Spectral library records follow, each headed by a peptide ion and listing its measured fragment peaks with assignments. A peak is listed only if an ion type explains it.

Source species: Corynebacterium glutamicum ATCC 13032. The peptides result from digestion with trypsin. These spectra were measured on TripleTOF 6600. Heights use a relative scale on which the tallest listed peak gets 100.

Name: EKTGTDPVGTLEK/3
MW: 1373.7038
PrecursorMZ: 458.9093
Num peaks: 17
102.055 11 a1
129.103 100 y1-H2O
147.113 26 y1
240.137 60 b2-H2O
254.151 49 internal PVG
258.145 84 b2
276.157 27 y2
341.182 22 b3-H2O
355.195 21 internal PVGT
389.234 24 y3
398.203 11 b4-H2O
499.250 17 b5-H2O
529.299 16 y5-H2O
547.311 85 y5
614.278 37 b6-H2O
632.289 38 b6
646.376 28 y6
How sure: confident, 99%

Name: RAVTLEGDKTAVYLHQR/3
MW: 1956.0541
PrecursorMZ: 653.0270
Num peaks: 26
102.054 12 immonium E
175.118 35 y1
266.124 12 internal HQ
303.175 11 y2
410.248 12 b4-H2O
428.270 12 b4
440.241 22 y3
485.761 89 b9++
541.347 25 b5
553.317 41 y4
642.396 39 a6
670.388 64 b6
716.389 85 y5
727.406 24 b7
798.411 20 y6-NH3
815.458 35 y6
825.421 24 b8-NH3
842.440 100 b8
869.463 18 y7-NH3
886.488 70 y7
969.513 9 y8-H2O
970.530 31 b9
987.542 39 y8
1053.573 17 b10-H2O
1071.585 18 b10
1142.600 6 b11
How sure: confident, 99%